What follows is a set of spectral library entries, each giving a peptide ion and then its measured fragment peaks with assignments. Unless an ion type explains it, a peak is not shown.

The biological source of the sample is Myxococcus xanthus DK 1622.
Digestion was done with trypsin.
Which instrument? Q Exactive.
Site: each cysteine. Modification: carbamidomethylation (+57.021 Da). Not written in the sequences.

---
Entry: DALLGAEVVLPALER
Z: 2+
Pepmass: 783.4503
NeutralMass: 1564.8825
mz: [143.12, 157.13, 159.08, 169.10, 171.11, 175.12, 185.13, 187.07, 199.18, 201.12, 211.14, 227.18, 229.12, 242.15, 258.11, 272.16, 284.20, 300.16, 357.18, 371.19, 413.24, 470.26, 541.30, 568.32, 585.34, 670.34, 681.39, 698.42, 769.41, 797.49, 896.56, 1025.60, 1096.64, 1153.66, 1266.75]
I: [5, 12, 11, 5, 14, 30, 12, 52, 20, 14, 5, 13, 4, 8, 13, 14, 7, 79, 18, 4, 13, 13, 9, 10, 54, 11, 4, 34, 4, 62, 44, 44, 25, 100, 17]
ion: ["internal LG-CO", "internal AL-CO", "a2", "internal PA", "internal LG", "y1", "internal AL", "b2", "internal LL-CO", "internal EV-CO", "internal LP", "internal LL", "internal EV", "internal LGA", "internal GAE", "a3", "internal LLG", "b3", "internal GAEV", "internal LGAE", "b4", "b5", "b6", "y5-NH3", "y5", "b7", "y6-NH3", "y6", "b8", "y7", "y8", "y9", "y10", "y11", "y12"]
Conf.: 99%

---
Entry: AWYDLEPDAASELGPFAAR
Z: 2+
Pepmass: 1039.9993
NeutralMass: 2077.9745
mz: [159.09, 175.12, 201.12, 229.12, 230.13, 243.13, 258.12, 465.18, 536.21, 561.31, 618.33, 649.30, 731.41, 778.34, 947.51, 1018.52, 1089.56, 1301.65, 1412.69, 1430.69, 1543.78, 1658.81, 1821.86]
I: [11, 15, 8, 3, 6, 11, 32, 4, 8, 3, 9, 3, 4, 4, 17, 11, 10, 100, 4, 14, 4, 8, 3]
ion: ["immonium W", "y1", "internal DL-CO", "internal DL", "a2", "internal LE", "b2", "internal WYD", "b4", "y5", "y6", "b5", "y7", "b6", "y9", "y10", "y11", "y13", "y14-H2O", "y14", "y15", "y16", "y17"]
Conf.: 99%

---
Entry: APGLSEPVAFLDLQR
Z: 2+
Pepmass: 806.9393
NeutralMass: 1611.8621
mz: [120.08, 127.09, 141.10, 143.12, 155.08, 169.10, 169.13, 171.11, 175.12, 197.13, 201.12, 217.08, 226.12, 268.17, 311.21, 339.20, 355.20, 408.22, 415.23, 416.26, 426.23, 484.24, 527.28, 531.29, 537.27, 555.28, 644.37, 771.42, 791.44, 862.48, 961.55, 1058.60, 1187.64, 1274.67, 1387.75, 1444.78]
I: [10, 4, 18, 7, 18, 14, 6, 5, 20, 8, 7, 4, 29, 26, 33, 14, 5, 3, 5, 17, 6, 9, 4, 5, 8, 10, 7, 11, 11, 15, 6, 100, 17, 43, 4, 14]
ion: ["immonium F", "internal PG-CO", "a2", "internal GL-CO", "internal PG", "b2", "internal PV-CO", "internal GL", "y1", "internal PV", "internal LS", "internal SE", "b3", "internal PGL", "a4", "b4", "internal PGLS", "b5-H2O", "internal PVAF", "y3", "b5", "internal PGLSE", "a6", "y4", "b6-H2O", "b6", "y5", "y14++", "y6", "y7", "y8", "y9", "y10", "y11", "y12", "y13"]
Conf.: 99%